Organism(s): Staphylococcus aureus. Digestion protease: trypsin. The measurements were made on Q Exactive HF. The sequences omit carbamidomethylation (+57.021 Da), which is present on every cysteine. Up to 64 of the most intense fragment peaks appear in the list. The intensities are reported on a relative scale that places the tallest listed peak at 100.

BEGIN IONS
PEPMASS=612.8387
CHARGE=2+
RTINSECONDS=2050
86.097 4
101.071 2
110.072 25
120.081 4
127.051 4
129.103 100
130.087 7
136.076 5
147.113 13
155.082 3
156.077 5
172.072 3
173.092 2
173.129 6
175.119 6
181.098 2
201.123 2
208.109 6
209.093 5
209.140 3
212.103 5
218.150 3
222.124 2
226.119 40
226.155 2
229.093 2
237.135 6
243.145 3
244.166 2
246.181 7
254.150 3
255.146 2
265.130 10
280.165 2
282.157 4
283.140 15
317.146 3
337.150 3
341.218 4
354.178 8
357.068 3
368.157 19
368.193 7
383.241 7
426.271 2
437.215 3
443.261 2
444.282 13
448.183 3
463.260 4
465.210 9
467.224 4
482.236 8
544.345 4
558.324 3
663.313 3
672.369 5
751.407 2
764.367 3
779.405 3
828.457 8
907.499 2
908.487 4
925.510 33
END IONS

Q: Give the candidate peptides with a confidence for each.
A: GNKPGVNNPTVK [almost certain, 99%]

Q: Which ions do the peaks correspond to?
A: 129.103 (y(1)-H2O), 925.510 (y(9)), 283.140 (b(3)-NH3), 147.113 (y(1)), 444.282 (y(4)), 482.236 (int(PGVNN)), 828.457 (y(8)), 130.087 (y(1)-NH3), 368.193 (int(PGVN)), 246.181 (y(2)), 672.369 (y(6)), 463.260 (y(9)^2+), 282.157 (b(3)-H2O), 908.487 (y(9)-NH3), 254.150 (int(PGV)), 437.215 (b(5)-NH3), 558.324 (y(5)), 172.072 (b(2)), 764.367 (b(8)-NH3), 907.499 (y(9)-H2O), 426.271 (y(4)-H2O)